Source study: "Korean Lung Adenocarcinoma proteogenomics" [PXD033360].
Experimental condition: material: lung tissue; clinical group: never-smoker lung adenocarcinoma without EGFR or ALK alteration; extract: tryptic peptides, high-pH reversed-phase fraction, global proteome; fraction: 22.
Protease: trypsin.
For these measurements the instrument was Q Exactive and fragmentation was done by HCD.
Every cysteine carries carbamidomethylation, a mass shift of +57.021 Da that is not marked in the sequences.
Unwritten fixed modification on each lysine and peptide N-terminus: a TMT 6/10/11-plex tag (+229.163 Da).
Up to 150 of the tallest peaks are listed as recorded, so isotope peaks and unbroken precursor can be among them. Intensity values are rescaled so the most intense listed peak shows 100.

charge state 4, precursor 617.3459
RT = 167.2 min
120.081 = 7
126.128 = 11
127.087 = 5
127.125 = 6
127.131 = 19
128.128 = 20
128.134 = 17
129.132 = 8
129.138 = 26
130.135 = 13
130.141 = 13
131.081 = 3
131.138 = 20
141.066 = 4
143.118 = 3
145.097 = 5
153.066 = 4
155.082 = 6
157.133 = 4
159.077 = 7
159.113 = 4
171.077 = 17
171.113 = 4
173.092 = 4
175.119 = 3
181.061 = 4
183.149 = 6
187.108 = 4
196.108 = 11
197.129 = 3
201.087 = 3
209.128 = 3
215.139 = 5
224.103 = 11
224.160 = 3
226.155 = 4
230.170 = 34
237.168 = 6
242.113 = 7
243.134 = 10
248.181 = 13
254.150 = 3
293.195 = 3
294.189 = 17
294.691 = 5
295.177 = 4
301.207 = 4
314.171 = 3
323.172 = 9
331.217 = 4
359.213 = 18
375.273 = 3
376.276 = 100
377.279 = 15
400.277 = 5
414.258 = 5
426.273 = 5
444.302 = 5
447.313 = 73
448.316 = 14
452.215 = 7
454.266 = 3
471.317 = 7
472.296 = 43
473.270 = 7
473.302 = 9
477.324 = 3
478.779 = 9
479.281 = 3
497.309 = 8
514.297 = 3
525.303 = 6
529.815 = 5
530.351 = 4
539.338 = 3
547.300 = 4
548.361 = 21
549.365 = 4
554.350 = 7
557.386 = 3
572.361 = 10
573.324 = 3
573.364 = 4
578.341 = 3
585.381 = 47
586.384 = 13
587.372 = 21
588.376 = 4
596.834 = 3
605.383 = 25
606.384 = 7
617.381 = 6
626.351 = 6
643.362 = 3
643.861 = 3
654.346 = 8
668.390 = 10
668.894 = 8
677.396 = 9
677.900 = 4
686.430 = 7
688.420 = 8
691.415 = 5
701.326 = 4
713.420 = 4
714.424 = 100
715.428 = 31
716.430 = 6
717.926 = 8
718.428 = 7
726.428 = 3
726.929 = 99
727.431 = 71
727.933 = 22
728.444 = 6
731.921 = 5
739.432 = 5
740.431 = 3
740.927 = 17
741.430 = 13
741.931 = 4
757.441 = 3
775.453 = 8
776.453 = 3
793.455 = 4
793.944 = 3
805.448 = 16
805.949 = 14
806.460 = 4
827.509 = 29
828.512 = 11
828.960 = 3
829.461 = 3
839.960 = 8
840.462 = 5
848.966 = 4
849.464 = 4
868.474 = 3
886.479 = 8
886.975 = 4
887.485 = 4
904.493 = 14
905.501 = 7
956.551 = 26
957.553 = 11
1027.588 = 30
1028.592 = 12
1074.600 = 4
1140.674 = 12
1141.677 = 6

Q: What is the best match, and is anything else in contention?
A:
- ELLELEALSM(ox)AVESTGTAK - good, 90%

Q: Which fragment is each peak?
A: 126.128 (tag reporter), 127.125 (tag reporter), 127.131 (tag reporter), 128.128 (tag reporter), 128.134 (tag reporter), 129.132 (tag reporter), 129.138 (tag reporter), 130.135 (tag reporter), 130.141 (tag reporter), 131.081 (internal TG-CO), 131.138 (tag reporter), 141.066 (internal TG-H2O), 143.118 (internal AV-CO), 145.097 (internal TA-CO), 155.082 (internal TA-H2O), 159.077 (internal TG), 171.113 (internal AV), 173.092 (internal TA), 201.087 (internal EA), 215.139 (internal LE-CO), 224.160 (y2^2+), 230.170 (cleaved tag), 243.134 (internal LE), 294.189 (y4-H2O^2+), 294.691 (y4-H2O^2+ iso1), 314.171 (internal LEA), 331.217 (a1), 359.213 (b1), 376.276 (y1), 377.279 (y1 iso1), 444.302 (a2), 447.313 (y2), 448.316 (y2 iso1), 472.296 (b2), 473.302 (b2 iso1), 530.351 (y3-H2O), 548.361 (y3), 549.365 (y3 iso1), 557.386 (a3), 585.381 (b3), 586.384 (b3 iso1), 587.372 (y4-H2O), 588.376 (y4-H2O iso1), 605.383 (y4), 606.384 (y4 iso1), 686.430 (a4), 688.420 (y5-H2O), 714.424 (b4), 715.428 (b4 iso1), 716.430 (b4 iso2), 775.453 (y6-H2O), 776.453 (y6-H2O iso1), 793.455 (y6), 827.509 (b5), 828.512 (b5 iso1), 904.493 (y7-H2O), 905.501 (y7-H2O iso1), 956.551 (b6), 957.553 (b6 iso1), 1027.588 (b7), 1028.592 (b7 iso1), 1074.600 (y9-H2O), 1140.674 (b8), 1141.677 (b8 iso1)

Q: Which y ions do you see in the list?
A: y1, y2, y3, y4 and y6.

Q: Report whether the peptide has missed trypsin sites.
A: Zero.

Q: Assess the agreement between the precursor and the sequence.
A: Taking 617.3408 as the calculated m/z, the error equals +8.3 ppm.

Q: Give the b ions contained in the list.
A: b1, b2, b3, b4, b5, b6, b7 and b8.